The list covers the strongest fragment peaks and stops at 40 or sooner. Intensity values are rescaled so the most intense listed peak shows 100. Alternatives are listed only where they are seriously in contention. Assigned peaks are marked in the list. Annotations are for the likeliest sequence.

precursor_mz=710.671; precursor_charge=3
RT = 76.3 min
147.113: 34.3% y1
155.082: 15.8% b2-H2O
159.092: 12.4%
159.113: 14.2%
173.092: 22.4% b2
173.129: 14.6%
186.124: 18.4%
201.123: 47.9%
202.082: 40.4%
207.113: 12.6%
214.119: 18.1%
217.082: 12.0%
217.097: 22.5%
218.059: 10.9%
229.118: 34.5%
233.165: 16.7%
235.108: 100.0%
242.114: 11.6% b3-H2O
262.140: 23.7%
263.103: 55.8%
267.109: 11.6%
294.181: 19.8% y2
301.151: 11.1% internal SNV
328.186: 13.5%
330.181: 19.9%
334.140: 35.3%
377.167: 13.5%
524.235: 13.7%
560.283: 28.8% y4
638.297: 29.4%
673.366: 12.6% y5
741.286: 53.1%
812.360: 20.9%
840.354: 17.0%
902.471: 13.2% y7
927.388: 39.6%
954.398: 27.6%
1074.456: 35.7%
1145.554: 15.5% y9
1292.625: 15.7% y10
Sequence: ATSNVFAM(+15.99)FDQTQIHEFK [90%]
Mods: oxidation on M8
Monoisotopic mass: 2128.9888 Da
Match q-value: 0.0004
Probably co-isolated: DFALDDSGEEVNVGC(+57.02)FDDK (3+), giving 262.140 y2; 263.103 b2; 334.140 b3; 377.167 y3; 524.235 y4; 741.286 y6; 840.354 y7; 954.398 y8

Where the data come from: Proteolysis: trypsin. Note that the instrument was Q Exactive.